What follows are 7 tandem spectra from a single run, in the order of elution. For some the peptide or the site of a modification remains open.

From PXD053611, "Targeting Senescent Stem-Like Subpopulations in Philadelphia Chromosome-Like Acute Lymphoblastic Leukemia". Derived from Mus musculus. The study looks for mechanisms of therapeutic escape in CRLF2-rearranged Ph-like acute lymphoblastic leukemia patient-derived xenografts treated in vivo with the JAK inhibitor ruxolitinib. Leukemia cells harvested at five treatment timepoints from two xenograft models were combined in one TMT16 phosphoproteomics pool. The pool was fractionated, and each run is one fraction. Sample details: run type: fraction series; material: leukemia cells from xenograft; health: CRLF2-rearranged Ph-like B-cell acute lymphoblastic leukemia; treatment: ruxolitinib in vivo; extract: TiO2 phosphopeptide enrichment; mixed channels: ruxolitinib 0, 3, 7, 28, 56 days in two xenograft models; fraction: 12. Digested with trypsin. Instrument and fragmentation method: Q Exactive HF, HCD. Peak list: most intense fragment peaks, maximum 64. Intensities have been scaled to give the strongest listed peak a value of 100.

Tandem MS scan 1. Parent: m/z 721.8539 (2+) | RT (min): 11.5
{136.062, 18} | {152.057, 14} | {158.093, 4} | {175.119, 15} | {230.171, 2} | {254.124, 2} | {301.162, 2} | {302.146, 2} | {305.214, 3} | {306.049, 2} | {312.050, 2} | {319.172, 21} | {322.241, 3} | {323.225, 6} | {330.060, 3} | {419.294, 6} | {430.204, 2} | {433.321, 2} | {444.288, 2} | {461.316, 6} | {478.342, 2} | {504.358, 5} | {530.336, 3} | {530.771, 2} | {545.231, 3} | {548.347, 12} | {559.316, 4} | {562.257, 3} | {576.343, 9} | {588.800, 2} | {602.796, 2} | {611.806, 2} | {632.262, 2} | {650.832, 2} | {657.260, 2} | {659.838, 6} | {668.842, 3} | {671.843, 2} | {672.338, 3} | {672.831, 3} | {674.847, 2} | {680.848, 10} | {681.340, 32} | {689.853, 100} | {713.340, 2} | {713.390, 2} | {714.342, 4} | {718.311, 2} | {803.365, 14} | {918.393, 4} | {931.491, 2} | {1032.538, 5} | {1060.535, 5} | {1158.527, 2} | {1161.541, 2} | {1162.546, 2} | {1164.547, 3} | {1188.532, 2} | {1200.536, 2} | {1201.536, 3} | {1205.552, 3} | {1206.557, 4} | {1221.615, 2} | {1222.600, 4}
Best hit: [+304.2071]-RDM[+15.9949]ASNEGSR [99%]
Fragment annotation: y(1) 175.119, y(3) 319.172, y(5) 562.257, b(1) 461.316, b(2) 576.343, y(1)-NH3 158.093, y(3)-H2O 301.162, y(3)-NH3 302.146, y(4)-H2O 430.204, y(5)-NH3 545.231, y(6)-NH3 632.262, y(8)-CH4SO 803.365, y(9)-CH4SO 918.393, b(2)-NH3 559.316, b(6)-CH4SO 931.491, b(7)-CH4SO 1060.535, a(1) 433.321, a(2) 548.347, precursor-CH4SO²⁺ 689.853, precursor-NH3²⁺ 713.340, intact tag 305.214

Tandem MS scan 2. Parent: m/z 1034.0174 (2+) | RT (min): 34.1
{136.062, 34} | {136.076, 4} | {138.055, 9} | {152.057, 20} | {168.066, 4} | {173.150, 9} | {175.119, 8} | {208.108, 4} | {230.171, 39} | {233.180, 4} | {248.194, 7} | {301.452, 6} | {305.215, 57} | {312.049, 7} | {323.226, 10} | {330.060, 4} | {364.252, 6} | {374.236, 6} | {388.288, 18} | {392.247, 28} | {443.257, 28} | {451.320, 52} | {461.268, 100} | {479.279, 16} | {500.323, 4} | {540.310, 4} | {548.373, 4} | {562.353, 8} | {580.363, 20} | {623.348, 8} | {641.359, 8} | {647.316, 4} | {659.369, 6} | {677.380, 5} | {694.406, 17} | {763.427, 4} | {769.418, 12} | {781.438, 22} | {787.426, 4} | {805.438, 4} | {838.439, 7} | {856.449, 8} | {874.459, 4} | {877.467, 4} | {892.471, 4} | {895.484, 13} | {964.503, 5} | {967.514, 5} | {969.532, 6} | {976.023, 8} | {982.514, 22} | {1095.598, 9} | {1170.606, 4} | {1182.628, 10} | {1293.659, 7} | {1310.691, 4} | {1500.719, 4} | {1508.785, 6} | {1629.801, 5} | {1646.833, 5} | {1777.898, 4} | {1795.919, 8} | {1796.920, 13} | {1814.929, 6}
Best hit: [+304.2071]-SS[+79.9663]PTQSLSNSNEK[+304.2071] [70%]; alternatively [+304.2071]-SSPT[+79.9663]QSLSNSNEK[+304.2071] [30%]
Fragment annotation, assuming the first: y(1) 451.320, y(2) 580.363, y(3) 694.406, y(4) 781.438, y(5) 895.484, y(6) 982.514, y(7) 1095.598, y(8) 1182.628, y(9) 1310.691, y(11) 1508.785, b(1) 392.247, y(2)-H2O 562.353, y(3)-NH3 677.380, y(4)-H2O 763.427, y(5)-H2O 877.467, y(6)-H2O 964.503, y(9)-NH3 1293.659, b(2)-H3PO4 461.268, b(4)-H3PO4 659.369, b(5)-H3PO4 787.426, b(6)-H3PO4 874.459, a(1) 364.252, intact tag 305.215

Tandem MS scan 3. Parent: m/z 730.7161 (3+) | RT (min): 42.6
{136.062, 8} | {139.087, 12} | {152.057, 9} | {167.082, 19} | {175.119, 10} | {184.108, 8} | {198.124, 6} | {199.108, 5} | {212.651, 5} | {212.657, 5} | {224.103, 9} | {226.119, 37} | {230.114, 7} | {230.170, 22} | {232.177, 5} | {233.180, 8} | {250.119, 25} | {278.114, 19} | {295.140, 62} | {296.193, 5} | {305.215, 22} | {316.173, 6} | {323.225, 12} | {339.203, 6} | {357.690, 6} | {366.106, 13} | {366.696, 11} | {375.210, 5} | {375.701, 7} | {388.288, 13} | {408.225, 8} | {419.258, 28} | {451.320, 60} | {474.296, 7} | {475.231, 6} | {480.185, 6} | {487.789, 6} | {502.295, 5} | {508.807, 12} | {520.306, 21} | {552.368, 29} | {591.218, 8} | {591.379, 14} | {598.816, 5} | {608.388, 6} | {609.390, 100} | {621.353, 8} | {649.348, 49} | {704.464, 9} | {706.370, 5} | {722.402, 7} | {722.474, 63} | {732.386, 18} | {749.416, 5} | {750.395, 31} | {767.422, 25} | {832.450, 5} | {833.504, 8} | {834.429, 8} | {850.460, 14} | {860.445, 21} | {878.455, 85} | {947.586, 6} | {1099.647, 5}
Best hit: [+304.2071]-NTETQPTS[+79.9663]PQLGTK[+304.2071] [95%]
Fragment annotation: y(1) 451.320, y(2) 552.368, y(3) 609.390, y(4) 722.474, y(6) 947.586, y(6)²⁺ 474.296, b(1) 419.258, b(2) 520.306, b(3) 649.348, b(4) 750.395, b(5) 878.455, y(3)-H2O 591.379, y(3)-H2O²⁺ 296.193, y(4)-H2O 704.464, y(5)-NH3 833.504, y(7)-H3PO4²⁺ 508.807, b(2)-H2O 502.295, b(4)-H2O 732.386, b(5)-H2O 860.445, a(3) 621.353, a(4) 722.402, a(5) 850.460, int(QP-CO) 198.124, int(PT) 199.108, int(QP) 226.119, int(TQ) 230.114, int(PQL) 339.203, int(PTS[+79.9663]) 366.106, int(PTS[+79.9663]PQ) 591.218, intact tag 305.215

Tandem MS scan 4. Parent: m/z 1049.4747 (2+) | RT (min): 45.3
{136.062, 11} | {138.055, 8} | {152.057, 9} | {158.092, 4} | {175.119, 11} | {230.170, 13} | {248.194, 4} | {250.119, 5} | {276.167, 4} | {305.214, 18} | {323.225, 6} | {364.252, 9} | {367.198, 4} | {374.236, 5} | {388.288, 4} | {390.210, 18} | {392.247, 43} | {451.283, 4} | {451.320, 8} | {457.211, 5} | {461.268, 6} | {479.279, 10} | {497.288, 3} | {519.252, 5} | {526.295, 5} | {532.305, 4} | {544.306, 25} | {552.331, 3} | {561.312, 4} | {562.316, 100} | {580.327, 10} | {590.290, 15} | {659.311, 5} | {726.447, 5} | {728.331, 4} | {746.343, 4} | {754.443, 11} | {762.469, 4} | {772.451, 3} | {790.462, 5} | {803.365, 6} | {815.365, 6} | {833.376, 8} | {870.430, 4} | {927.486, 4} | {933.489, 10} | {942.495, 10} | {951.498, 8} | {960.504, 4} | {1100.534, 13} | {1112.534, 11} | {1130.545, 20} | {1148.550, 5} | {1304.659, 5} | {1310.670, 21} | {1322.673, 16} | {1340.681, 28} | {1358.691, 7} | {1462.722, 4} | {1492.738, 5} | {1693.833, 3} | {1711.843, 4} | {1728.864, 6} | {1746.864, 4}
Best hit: [+304.2071]-SST[+79.9663]PLPTVSSS[+79.9663]AENTR [90%]; alternatively [+304.2071]-SST[+79.9663]PLPTVSS[+79.9663]SAENTR [5%]
Fragment annotation, assuming the first: y(1) 175.119, y(2) 276.167, y(3) 390.210, y(4) 519.252, y(5) 590.290, b(1) 392.247, b(2) 479.279, b(5) 870.430, y(1)-NH3 158.092, y(6)-H3PO4 659.311, y(7)-H3PO4 746.343, y(8)-H3PO4 833.376, y(11)-H3PO4 1130.545, y(13)-H3PO4 1340.681, b(2)-H2O 461.268, b(3)-H3PO4 562.316, b(5)-H3PO4 772.451, a(1) 364.252, a(2) 451.283, intact tag 305.214

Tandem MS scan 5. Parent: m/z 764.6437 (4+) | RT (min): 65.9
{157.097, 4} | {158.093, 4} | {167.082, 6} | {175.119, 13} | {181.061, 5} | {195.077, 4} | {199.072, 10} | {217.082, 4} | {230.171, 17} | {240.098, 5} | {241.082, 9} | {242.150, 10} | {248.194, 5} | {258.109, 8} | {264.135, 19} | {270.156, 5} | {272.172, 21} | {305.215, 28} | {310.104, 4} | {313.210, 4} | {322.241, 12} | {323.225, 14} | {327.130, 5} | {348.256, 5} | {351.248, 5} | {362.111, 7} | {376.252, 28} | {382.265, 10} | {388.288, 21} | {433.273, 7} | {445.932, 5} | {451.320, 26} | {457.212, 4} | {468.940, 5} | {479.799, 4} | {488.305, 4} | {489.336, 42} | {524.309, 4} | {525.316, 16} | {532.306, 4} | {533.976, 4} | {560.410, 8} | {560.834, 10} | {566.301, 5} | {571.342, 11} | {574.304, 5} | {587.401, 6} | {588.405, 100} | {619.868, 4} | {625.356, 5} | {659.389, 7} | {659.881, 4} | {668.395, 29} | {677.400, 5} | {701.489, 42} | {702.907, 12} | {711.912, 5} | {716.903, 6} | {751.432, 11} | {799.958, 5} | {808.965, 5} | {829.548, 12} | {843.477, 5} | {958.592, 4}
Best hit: [+304.2071]-ALVIQESES[+79.9663]PPSPPPS[+79.9663]PDRRK[+304.2071] [75%]; alternatively [+304.2071]-ALVIQES[+79.9663]ESPPSPPPS[+79.9663]PDRRK[+304.2071] [20%]
Fragment annotation, assuming the first: y(1) 451.320, y(3)²⁺ 382.265, y(5)²⁺ 488.305, b(1) 376.252, b(2) 489.336, b(3) 588.405, b(4) 701.489, b(5) 829.548, b(6) 958.592, y(7)-H3PO4²⁺ 571.342, y(8)-H3PO4²⁺ 619.868, y(9)-H3PO4²⁺ 668.395, y(10)-H3PO4²⁺ 711.912, y(12)-H3PO4²⁺ 808.965, a(1) 348.256, a(3) 560.410, int(ES-H2O) 199.072, int(ES) 217.082, int(QE-H2O) 240.098, int(IQ) 242.150, int(QE) 258.109, int(RR) 313.210, int(S[+79.9663]PP) 362.111, intact tag 305.215

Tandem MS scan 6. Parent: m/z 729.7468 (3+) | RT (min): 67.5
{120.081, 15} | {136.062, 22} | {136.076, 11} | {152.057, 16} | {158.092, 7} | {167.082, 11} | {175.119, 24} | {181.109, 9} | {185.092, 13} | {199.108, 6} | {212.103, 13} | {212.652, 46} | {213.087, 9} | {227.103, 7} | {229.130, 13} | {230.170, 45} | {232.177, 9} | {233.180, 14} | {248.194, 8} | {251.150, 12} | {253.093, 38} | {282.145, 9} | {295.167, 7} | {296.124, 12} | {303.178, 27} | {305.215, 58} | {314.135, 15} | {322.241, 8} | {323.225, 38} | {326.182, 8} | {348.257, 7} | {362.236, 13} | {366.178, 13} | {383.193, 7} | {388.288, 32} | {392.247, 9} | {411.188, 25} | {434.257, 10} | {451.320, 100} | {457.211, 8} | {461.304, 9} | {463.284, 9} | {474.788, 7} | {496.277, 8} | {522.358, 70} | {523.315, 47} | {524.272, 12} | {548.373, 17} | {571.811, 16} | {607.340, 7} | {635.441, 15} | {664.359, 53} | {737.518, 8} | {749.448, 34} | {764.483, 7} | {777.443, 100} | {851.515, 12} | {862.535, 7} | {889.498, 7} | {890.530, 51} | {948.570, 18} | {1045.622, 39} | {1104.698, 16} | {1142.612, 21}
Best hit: [+304.2071]-GTSGGLLHDPPSEIAK[+304.2071] [99%]
Fragment annotation: y(1) 451.320, y(2) 522.358, y(3) 635.441, y(4) 764.483, y(5) 851.515, y(6) 948.570, y(6)²⁺ 474.788, y(7) 1045.622, y(7)²⁺ 523.315, b(1) 362.236, b(2) 463.284, b(4) 607.340, b(5) 664.359, b(6) 777.443, b(7) 890.530, b(9) 1142.612, b(9)²⁺ 571.811, a(6) 749.448, a(7) 862.535, int(PS-H2O) 167.082, int(PS) 185.092, int(DP) 213.087, int(LH) 251.150, int(HD) 253.093, int(PPS) 282.145, int(PSE-H2O) 296.124, int(PSE) 314.135, int(LHD) 366.178, int(PPSE) 411.188, int(PPSEI) 524.272, intact tag 305.215

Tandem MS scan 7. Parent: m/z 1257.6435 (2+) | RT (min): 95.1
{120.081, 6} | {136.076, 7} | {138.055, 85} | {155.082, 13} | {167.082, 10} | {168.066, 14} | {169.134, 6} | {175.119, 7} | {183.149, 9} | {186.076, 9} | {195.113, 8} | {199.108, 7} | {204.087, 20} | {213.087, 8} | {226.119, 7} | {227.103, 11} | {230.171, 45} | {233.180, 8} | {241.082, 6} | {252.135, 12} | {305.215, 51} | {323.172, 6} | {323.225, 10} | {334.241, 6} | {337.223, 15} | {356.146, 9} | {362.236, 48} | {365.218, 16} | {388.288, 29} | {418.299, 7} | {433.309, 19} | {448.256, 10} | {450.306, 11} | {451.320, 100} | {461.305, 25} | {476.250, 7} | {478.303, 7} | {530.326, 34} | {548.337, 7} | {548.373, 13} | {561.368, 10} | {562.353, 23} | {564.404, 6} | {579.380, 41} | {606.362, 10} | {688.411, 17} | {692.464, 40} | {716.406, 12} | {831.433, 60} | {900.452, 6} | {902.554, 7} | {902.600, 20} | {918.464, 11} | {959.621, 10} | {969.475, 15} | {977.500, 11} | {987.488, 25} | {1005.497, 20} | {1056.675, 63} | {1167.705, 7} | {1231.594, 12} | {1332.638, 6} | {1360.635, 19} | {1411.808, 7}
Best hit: [+304.2071]-GVS[+79.9663]WDSSPEEPGPLLQK[+304.2071] [80%]; alternatively [+304.2071]-GVSWDSS[+79.9663]PEEPGPLLQK[+304.2071] [10%]; alternatively [+304.2071]-GVSWDS[+79.9663]SPEEPGPLLQK[+304.2071] [10%]
Fragment annotation, assuming the first: y(1) 451.320, y(2) 579.380, y(3) 692.464, y(5) 902.600, y(6) 959.621, y(7) 1056.675, y(10) 1411.808, b(1) 362.236, b(2) 461.305, y(2)-H2O 561.368, y(2)-NH3 562.353, y(8)-H2O 1167.705, b(3)-H3PO4 530.326, b(4)-H3PO4 716.406, b(5)-H3PO4 831.433, b(6)-H3PO4 918.464, b(7)-H3PO4 1005.497, b(9)-H3PO4 1231.594, b(10)-H3PO4 1360.635, a(1) 334.241, a(2) 433.309, int(PG) 155.082, int(PE-CO) 199.108, int(PE) 227.103, int(PGP) 252.135, int(PEE) 356.146, int(PGPL) 365.218, int(PGPLL) 478.303, int(PGPLLQ) 606.362, intact tag 305.215